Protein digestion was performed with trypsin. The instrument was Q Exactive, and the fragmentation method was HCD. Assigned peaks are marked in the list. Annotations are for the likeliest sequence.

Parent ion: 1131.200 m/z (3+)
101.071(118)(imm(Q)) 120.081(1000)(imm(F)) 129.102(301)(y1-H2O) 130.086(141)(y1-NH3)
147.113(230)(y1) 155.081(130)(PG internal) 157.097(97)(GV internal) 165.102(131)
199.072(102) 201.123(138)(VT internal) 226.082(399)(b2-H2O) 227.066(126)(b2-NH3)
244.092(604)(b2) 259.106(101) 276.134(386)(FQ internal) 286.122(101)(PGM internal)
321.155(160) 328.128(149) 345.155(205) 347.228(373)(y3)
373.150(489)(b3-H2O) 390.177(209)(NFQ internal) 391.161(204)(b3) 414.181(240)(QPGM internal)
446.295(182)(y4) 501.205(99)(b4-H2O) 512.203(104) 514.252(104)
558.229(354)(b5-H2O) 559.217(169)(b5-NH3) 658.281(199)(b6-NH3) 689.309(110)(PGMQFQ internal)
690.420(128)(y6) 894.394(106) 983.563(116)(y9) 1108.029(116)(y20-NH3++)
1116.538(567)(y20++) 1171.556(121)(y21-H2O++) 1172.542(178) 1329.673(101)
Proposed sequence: ENFQGVEDIQPGMQFQSQTEDGHVMLVTVK (good)
Mods: none | Monoisotopic mass: 3390.5860 Da | Explained intensity: 84% | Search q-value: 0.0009 | Neutral mass: 3390.578 Da | Residues whose order the peaks leave open: E1-N2, Q4-Q10, P11-D21, G22-V24, M25-L26, T28-V29